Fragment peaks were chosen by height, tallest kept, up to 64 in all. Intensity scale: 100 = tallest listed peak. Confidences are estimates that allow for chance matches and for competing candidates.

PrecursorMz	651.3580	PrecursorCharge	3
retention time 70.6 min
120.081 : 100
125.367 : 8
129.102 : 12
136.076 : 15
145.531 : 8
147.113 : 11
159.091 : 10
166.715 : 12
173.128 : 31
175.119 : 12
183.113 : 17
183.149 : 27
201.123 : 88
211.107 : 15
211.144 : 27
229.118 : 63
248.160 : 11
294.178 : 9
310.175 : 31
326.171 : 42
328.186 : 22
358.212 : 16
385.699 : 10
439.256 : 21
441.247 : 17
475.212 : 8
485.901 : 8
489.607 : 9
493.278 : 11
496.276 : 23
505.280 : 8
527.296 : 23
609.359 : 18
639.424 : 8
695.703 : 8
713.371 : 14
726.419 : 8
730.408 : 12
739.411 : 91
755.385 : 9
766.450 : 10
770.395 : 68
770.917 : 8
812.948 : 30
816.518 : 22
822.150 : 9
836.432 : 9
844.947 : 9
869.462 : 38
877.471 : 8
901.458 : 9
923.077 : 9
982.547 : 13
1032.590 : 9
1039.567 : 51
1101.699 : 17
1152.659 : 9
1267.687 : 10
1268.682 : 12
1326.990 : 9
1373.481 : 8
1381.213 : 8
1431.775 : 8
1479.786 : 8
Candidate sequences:
- EVVFPLDIGIVGWAAHTK (confidence 99%)
Modified residues: none | Formula: C93H142N22O24 | Error: -2.3 ppm | Protein match: Cone cGMP-specific 3',5'-cyclic phosphodiesterase subunit alpha' (PDE6C, P51160) | Protein's organism: Homo sapiens | Observed mass: 1951.052 Da | Order not shown by the fragments: E1-V2, P5-L6, A14-H16
Assigned peaks: imm. F 120.081, y_1-H2O 129.102, y_1 147.113, imm. W 159.091, int(PL-CO) 183.149, a_2 201.123, b_2-H2O 211.107, int(PL) 211.144, b_2 229.118, y_2 248.160, b_3-H2O 310.175, int(PLD) 326.171, b_3 328.186, int(FPL) 358.212, y_7²⁺ 385.699, int(PLDI) 439.256, int(PLDIG) 496.276, y_5 527.296, int(PLDIGI) 609.359, y_6 713.371, y_14-H2O²⁺ 730.408, y_14²⁺ 739.411, y_7 770.395, y_15²⁺ 812.948, y_8 869.462, y_9 982.547, y_10 1039.567, y_11 1152.659, y_12 1267.687, y_12 iso1 1268.682

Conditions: Source organism: Homo sapiens. The sample: clinical group: histologically normal; time: adult; material: retina; extract: SDS-PAGE gel protein fractionation; method: gel fractionation, LTQ Orbitrap Velos; fraction: 02. Digestion protease: trypsin. For these spectra the fragmentation method was HCD.